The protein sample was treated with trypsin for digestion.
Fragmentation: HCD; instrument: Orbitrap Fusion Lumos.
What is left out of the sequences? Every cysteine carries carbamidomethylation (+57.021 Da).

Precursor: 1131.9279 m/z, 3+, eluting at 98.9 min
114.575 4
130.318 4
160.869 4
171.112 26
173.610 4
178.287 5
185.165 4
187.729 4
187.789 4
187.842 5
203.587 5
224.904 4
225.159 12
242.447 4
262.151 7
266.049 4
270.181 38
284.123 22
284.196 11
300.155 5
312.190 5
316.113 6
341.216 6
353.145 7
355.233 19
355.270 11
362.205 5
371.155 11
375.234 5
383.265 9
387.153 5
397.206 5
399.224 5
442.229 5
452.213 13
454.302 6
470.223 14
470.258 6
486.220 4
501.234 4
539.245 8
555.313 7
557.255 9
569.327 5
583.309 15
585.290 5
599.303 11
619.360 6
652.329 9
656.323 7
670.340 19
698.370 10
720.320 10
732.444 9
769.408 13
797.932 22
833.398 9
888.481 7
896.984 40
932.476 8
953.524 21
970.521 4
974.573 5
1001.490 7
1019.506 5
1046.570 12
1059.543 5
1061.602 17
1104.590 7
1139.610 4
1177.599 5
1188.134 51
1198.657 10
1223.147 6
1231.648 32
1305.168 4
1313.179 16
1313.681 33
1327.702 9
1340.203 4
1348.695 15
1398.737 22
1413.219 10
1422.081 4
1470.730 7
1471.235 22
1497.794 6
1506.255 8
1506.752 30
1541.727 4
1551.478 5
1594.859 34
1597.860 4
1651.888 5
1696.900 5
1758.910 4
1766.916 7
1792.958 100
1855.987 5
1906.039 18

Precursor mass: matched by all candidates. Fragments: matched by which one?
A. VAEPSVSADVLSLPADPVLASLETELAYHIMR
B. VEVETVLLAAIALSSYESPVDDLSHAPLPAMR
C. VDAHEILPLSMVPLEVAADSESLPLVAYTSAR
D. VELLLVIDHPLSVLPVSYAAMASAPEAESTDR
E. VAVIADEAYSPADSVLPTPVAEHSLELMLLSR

Which one? E, VAVIADEAYSPADSVLPTPVAEHSLELMLLSR.

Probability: 99%
Peak annotations: y2 (262.151) | y3 (375.234) | y5 (619.360) | y6 (732.444) | y8 (974.573) | y9 (1061.602) | y10 (1198.657) | y11 (1327.702) | y12 (1398.737) | y13 (1497.794) | y14 (1594.859) | y14++ (797.932) | y16 (1792.958) | y16++ (896.984) | y17 (1906.039) | y17++ (953.524) | y19++ (1046.570) | y21++ (1139.610) | y22++ (1188.134) | y23++ (1231.648) | y24++ (1313.179) | y25++ (1348.695) | y26++ (1413.219) | y27++ (1470.730) | y28++ (1506.255) | b2 (171.112) | b3 (270.181) | b4 (383.265) | b5 (454.302) | b6 (569.327) | b7 (698.370) | b8 (769.408) | b9 (932.476) | b10 (1019.506) | b10-H2O (1001.490) | a4 (355.270) | internal PAD (284.123) | internal AVI (284.196) | internal IAD (300.155) | internal LPT (312.190) | internal ADE (316.113) | internal AVIA (355.233) | internal SPAD (371.155) | internal ADEA (387.153) | internal PVAE (397.206) | internal VIAD (399.224) | internal PADSV (470.223) | internal PADSVL (583.309) | y24++ 13C (1313.681) | y27++ 13C (1471.235)